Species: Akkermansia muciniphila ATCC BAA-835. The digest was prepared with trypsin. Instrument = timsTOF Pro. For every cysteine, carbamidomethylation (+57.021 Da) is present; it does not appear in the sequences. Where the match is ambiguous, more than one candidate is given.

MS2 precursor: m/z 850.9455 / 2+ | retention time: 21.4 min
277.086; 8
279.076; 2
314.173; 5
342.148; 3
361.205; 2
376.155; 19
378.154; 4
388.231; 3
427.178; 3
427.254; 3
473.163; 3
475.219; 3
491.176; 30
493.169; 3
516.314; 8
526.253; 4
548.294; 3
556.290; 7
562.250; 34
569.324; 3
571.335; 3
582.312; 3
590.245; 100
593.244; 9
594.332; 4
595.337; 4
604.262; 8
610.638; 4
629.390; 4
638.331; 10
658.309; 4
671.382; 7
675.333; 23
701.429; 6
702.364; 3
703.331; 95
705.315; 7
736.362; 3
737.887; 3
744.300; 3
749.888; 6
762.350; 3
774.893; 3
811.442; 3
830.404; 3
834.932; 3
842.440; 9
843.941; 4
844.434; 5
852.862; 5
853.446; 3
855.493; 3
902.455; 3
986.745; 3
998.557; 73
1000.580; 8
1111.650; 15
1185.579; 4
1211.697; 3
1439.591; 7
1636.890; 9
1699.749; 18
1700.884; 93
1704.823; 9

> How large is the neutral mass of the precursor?
1699.876 Da, the result of (m/z minus 1.00728) times 2.

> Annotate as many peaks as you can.
b2 277.086; b3 376.155; b4-CH4SO 427.178; int(VDVI) 427.254; b4-H2O 473.163; b4 491.176; y4 516.314; a5 562.250; b5 590.245; y5 629.390; a6 675.333; b6 703.331; prec-NH3++ 842.440; y9 998.557; y10 1111.650; b11 1185.579; prec 1700.884

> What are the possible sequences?
M[Oxidation]EVDVIPTGNLLIDR
Estimated probability: 0.99
Not ruled out: none

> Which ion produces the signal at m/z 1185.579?
The ion observed at m/z 1185.579 is b11. It represents the first 11 residues (MEVDVIPTGNL), charge 1+.